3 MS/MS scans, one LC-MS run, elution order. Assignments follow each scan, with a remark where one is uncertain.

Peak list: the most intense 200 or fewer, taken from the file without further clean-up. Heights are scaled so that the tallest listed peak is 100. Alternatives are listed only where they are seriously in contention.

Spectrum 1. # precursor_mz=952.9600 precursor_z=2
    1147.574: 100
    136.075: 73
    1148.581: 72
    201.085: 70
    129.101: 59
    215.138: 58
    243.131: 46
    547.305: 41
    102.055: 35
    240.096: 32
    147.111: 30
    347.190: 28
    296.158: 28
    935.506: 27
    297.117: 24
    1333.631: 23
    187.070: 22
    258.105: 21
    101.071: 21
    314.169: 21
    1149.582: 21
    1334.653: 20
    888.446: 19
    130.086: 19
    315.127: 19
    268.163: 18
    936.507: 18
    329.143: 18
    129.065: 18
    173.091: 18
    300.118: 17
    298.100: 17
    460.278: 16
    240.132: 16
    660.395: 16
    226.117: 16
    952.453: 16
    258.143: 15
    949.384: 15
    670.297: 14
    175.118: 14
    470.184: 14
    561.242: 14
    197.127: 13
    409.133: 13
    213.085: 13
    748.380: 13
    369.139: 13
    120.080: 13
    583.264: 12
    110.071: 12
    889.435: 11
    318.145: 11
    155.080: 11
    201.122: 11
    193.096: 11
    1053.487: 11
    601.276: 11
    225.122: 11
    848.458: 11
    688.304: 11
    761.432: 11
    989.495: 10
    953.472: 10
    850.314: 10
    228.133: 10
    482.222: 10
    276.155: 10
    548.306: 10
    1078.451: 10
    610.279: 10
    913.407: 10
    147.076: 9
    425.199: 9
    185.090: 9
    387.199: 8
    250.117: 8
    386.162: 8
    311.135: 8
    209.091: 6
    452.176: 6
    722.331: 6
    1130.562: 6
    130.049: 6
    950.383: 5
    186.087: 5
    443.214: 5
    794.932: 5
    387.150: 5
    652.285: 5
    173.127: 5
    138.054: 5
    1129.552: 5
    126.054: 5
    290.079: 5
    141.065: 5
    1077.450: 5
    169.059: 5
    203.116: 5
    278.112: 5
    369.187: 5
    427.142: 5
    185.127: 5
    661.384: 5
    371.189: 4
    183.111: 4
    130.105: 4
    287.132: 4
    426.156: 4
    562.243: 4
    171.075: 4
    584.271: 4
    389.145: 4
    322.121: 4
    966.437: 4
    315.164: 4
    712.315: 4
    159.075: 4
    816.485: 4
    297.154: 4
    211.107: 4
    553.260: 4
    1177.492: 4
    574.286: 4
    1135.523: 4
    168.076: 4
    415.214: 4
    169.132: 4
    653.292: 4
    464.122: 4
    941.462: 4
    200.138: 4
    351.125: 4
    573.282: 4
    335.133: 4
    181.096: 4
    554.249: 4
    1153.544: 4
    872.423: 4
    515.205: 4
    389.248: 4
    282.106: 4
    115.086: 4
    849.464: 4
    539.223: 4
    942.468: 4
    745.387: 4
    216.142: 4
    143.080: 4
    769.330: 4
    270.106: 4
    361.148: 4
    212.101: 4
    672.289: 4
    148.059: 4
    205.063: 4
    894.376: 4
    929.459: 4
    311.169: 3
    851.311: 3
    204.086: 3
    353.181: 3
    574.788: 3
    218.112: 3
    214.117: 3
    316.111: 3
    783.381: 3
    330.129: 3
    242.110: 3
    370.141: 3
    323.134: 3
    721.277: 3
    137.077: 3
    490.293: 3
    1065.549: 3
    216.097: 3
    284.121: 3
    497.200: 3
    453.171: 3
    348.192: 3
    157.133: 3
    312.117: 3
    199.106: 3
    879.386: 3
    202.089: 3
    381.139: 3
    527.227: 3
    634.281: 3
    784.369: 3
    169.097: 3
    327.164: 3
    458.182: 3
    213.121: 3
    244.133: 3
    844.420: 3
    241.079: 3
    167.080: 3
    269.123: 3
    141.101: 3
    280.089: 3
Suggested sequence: ELAEQGEPDSSTLSLAEK selected as M+1
Match probability: 0.90
Close rivals: none found
Annotation:
y(11)	1147.574
y(11) iso1	1148.581
y(1)-H2O	129.101
a(2)	215.138
b(2)	243.131
y(5)	547.305
a(1)	102.055
y(1)	147.111
y(3)	347.190
b(3)-H2O	296.158
y(9)	935.506
int(EQG-H2O)	297.117
y(13)	1333.631
imm(Q)	101.071
b(3)	314.169
y(11) iso2	1149.582
y(1)-NH3	130.086
int(EQG)	315.127
y(9) iso1	936.507
int(AEQ)	329.143
int(PDS)	300.118
y(4)	460.278
y(6)	660.395
parent^2	952.453
y(2)-H2O	258.143
int(PDSSTL)	601.276
b(2)-H2O	225.122
y(8)	848.458
y(7)	761.432
y(2)	276.155
y(5) iso1	548.306
b(6)-H2O	610.279
b(4)-H2O	425.199
int(AEQG)	386.162
int(AEQ-H2O)	311.135
y(11)-NH3	1130.562
b(4)	443.214
int(PDSS)	387.150
y(11)-H2O	1129.552
y(1)-H2O iso1	130.105
b(5)-H2O	553.260
y(11)^2	574.286
a(4)	415.214
b(5)-NH3	554.249
int(PDS-H2O)	282.106
y(8) iso1	849.464
a(2) iso1	216.142
y(11)^2 iso1	574.788
int(GEP)	284.121
y(3) iso1	348.192
b(2) iso1	244.133

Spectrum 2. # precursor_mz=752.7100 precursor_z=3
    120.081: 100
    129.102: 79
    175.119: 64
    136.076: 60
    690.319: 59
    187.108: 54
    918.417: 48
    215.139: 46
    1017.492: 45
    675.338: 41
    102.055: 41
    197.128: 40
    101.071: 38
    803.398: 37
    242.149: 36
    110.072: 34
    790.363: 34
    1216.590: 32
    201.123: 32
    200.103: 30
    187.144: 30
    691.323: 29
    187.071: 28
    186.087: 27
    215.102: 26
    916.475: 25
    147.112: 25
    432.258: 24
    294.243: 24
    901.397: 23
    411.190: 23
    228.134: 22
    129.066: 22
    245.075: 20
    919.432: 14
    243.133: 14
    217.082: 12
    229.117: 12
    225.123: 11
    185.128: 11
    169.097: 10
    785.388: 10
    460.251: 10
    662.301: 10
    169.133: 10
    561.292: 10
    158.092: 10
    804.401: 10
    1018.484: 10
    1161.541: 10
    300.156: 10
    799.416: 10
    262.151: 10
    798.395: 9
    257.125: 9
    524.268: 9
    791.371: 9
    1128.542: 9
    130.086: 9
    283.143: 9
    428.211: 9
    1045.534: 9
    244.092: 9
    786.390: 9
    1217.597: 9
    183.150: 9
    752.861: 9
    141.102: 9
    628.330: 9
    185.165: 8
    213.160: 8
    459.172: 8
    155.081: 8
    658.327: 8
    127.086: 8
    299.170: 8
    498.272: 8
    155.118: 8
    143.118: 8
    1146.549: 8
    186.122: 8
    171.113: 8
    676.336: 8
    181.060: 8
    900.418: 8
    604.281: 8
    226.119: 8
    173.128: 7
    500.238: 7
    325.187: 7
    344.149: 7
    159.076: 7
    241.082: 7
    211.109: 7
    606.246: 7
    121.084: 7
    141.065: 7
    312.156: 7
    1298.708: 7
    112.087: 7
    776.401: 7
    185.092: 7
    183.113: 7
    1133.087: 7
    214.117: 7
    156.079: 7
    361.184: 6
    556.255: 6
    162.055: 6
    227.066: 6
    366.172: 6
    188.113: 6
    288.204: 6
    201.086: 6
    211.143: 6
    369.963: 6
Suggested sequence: ELEGLAGQLQ[Deamidated]AQVQDNEGLSR
Match probability: 0.70
Close rivals: ELEGLAGQLQAQVQDNEGLSR selected as M+1, probability 0.15; ELEGLAGQ[Deamidated]LQAQVQDNEGLSR, probability 0.05
Annotation (top candidate):
y(1)	175.119
y(8)	918.417
a(2)	215.139
y(9)	1017.492
y(6)	675.338
a(1)	102.055
imm(Q)	101.071
int(GLA)	242.149
y(7)	790.363
y(11)	1216.590
y(4)	432.258
y(8)-NH3	901.397
b(4)-H2O	411.190
b(2)	243.133
b(2)-H2O	225.123
y(14)-NH3^2	785.388
y(5)	561.292
y(1)-NH3	158.092
int(LEG)	300.156
y(2)	262.151
b(8)	798.395
int(AGQ)	257.125
b(5)-H2O	524.268
y(7) iso1	791.371
y(10)-NH3	1128.542
int(GQLQ[Deamidated])	428.211
y(11) iso1	1217.597
y(6)-NH3	658.327
int(GQL)	299.170
y(6) iso1	676.336
y(8)-H2O	900.418
y(9)-H2O^2	500.238
imm(R-NH3)	112.087

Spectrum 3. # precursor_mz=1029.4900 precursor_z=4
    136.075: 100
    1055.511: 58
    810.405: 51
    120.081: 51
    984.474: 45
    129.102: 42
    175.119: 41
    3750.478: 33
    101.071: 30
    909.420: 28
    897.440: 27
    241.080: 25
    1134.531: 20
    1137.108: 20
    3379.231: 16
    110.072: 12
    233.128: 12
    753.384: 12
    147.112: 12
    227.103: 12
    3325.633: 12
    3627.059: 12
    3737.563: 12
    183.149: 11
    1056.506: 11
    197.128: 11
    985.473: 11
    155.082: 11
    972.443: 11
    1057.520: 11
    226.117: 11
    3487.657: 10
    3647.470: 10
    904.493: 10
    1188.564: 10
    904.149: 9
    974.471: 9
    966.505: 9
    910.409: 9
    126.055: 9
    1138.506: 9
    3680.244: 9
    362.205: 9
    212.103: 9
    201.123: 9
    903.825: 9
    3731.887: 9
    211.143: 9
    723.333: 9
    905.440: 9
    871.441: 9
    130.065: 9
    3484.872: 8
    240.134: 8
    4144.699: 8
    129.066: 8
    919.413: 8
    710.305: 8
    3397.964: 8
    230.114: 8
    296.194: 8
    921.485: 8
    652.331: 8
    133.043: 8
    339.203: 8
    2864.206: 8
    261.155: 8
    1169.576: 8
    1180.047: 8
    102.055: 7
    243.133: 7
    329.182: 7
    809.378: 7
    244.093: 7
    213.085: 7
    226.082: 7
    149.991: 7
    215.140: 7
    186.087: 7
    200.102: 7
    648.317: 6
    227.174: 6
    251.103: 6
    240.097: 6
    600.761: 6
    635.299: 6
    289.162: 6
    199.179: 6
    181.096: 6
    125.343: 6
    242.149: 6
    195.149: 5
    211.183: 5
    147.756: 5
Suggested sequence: KGFDFQWPQPDKPM[Oxidation]FFYVTQGQEEIASSGTSYLNR
Match probability: 0.90
Close rivals: none found
Annotation:
imm(Y)	136.075
y(10)	1055.511
y(7)	810.405
imm(F)	120.081
y(9)	984.474
y(1)	175.119
imm(Q)	101.071
b(7)	909.420
y(8)	897.440
b(9)	1134.531
y(6)	753.384
y(10) iso1	1056.506
y(9) iso1	985.473
b(19)^2	1188.564
b(6)	723.333
y(5)	652.331
b(19)-NH3^2	1180.047
imm(E)	102.055
int(VTQ)	329.182
y(2)	289.162

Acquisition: The sample material stems from Homo sapiens. Recorded for this sample: strain: HUVEC (primary human umbilical vein endothelial cells); material: endothelial cells; treatment: interleukin 1-beta; extract: nuclear protein fraction; method: label-free DDA, Q Exactive. The protease used was trypsin. The technique used to fragment the peptides was HCD.